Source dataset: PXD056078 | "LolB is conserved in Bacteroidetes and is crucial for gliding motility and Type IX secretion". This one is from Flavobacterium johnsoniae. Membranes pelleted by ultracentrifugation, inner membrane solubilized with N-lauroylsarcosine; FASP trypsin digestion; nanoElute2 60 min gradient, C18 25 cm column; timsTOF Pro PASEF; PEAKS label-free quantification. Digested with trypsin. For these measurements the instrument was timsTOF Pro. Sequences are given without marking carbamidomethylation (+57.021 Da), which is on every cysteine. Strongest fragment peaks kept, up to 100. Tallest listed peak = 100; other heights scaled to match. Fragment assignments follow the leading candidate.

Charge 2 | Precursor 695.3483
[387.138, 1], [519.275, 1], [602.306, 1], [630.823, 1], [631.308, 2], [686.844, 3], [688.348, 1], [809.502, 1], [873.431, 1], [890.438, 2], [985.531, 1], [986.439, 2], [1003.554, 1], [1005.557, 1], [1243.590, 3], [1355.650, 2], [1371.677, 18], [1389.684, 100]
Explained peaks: 519.275 y4, 1003.554 y8, 602.306 y10 2+ +AE, 630.823 y11 2+ +G, 986.439 b9, 1243.590 b11 +KE, 873.431 y7-NH3, 985.531 y8-H2O, 686.844 p-NH3 2+, 1389.684 p
Proposed peptides:
- EGAELNKEDKEK (good)
Modified residues: none
Theoretical neutral mass: 1388.6783 Da
Precursor mass error: +2.7 ppm
Bonds covered: 6 of 11
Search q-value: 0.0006
Residues the ladder does not order: A3-E4, L5-E8, K10-E11